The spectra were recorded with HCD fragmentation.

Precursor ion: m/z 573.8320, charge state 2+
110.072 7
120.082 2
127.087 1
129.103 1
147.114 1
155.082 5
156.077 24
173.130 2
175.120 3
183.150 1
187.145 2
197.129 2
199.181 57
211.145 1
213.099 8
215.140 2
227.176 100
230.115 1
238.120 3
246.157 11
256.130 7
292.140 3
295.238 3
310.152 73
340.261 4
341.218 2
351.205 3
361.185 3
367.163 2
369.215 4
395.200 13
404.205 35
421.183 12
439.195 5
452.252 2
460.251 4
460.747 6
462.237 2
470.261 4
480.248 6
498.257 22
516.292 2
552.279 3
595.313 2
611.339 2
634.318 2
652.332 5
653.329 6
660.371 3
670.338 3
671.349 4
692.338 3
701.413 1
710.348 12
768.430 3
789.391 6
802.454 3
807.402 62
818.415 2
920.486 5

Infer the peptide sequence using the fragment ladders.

Precursor: m/z 573.8320; charge: 2+; neutral mass: 1145.649 Da.

y ladder from the C-terminus, baseline water + proton = 19.018:
y1 156.077: +137.059 = H
y2 213.099: +57.022 = G
y3 310.152: +97.053 = P
y4 439.195: +129.043 = E
y5 552.279: +113.084 = L/I
y6 653.329: +101.050 = T
y7 710.348: +57.019 = G
y8 807.402: +97.054 = P
y9 920.486: +113.084 = L/I
How far from the last y ion to MH+? 226.17 = perhaps L/I + L/I

The b series is read from the N-terminus and starts from a proton (1.007):
b2 227.176: +226.169 = perhaps L/I + L/I
b3 340.261: +113.085 = L/I

Partial sequence: [gap 226.169]LPGTLEPGH. L stands for leucine or isoleucine, which have the same mass.

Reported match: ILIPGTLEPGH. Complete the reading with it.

226.169 Da is IL, whose residues add up to 226.168.
Total: 1145.644 Da calculated, 1145.649 Da from the precursor.

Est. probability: 0.99
Fragment annotation: [(110.072, "imm. H"), (127.087, "internal PG-CO"), (155.082, "internal PG"), (156.077, "y1+"), (183.150, "internal IP-CO"), (187.145, "internal TL-CO"), (197.129, "internal TL-H2O"), (199.181, "a2+"), (211.145, "internal IP"), (213.099, "y2+"), (215.140, "internal TL"), (227.176, "b2+"), (238.120, "internal PGT-H2O"), (256.130, "internal PGT"), (292.140, "y3-H2O+"), (310.152, "y3+"), (340.261, "b3+"), (369.215, "internal IPGT"), (395.200, "y8-H2O++"), (404.205, "y8++"), (421.183, "y4-H2O+"), (439.195, "y4+"), (460.747, "y9++"), (498.257, "internal PGTLE"), (552.279, "y5+"), (595.313, "internal PGTLEP"), (653.329, "y6+"), (692.338, "y7-H2O+"), (710.348, "y7+"), (789.391, "y8-H2O+"), (807.402, "y8+"), (920.486, "y9+")]